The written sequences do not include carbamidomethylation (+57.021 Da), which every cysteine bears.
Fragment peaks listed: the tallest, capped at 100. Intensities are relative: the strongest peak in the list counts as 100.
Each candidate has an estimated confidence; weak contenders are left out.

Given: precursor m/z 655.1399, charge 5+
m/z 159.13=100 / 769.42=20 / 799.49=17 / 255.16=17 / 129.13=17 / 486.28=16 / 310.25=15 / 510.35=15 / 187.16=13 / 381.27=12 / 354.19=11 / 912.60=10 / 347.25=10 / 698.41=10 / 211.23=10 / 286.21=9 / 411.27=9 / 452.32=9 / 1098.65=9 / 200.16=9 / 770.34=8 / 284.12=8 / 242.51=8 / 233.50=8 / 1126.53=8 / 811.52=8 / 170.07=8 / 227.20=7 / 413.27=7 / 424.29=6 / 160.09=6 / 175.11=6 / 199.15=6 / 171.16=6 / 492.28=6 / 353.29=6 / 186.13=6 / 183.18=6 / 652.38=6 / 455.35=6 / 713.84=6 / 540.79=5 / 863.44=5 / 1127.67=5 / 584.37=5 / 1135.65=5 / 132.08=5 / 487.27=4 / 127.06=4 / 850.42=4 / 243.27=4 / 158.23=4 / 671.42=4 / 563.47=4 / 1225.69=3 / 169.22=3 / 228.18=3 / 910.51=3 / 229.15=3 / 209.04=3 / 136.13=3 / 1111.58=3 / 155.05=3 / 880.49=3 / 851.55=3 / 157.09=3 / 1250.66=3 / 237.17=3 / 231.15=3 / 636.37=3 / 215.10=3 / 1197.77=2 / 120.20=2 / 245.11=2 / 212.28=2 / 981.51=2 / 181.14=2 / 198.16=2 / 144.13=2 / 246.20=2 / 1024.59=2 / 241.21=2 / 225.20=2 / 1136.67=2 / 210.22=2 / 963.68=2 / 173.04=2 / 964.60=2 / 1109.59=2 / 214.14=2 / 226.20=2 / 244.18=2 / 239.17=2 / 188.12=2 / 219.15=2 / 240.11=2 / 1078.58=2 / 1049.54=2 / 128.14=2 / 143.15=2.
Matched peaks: 175.11 -> y1+ +R, 347.25 -> y3+ +TA, 698.41 -> y6+ +DVH, 811.52 -> y7+ +I, 910.51 -> y8+ +V, 981.51 -> y9+ +A, 1135.65 -> y11+ +GP, 1250.66 -> y12+ +D, 486.28 -> b4+, 769.42 -> b7+ +PAD, 1126.53 -> b10+ +LED, 1225.69 -> b11+ +V, 157.09 -> y1-H2O+, 636.37 -> b6-H2O+, 129.13 -> a1+, 1098.65 -> a10+, 120.20 -> imm(F), 487.27 -> b4+ M+1, 770.34 -> b7+ M+1, 1127.67 -> b10+ M+1, 1136.67 -> y11+ M+1
Best match: RVTEPADLEDVLKEAFAHDGPAVIDVHTAR (secure)
Modified residues: none
Molecular formula: C143H227N41O47
Theoretical neutral mass: 3270.6633 Da
Explained intensity: 23%
Bonds covered: 12 of 29
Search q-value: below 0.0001
Order not fixed by the main ion series: R1-E4, P5-D7, L8-D10, L12-H18, G20-P21, D25-H27, T28-A29

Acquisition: The biological source of the sample is Mycolicibacterium smegmatis. Conditions of this sample: material: whole cells; medium: Middlebrook 7H9; time: mid-exponential phase (OD600 0.8); genotype: wild type. The peptides come from proteins digested with trypsin. Mass spectrometer used: Orbitrap Fusion. Fragment m/z values are accurate only to about 0.5.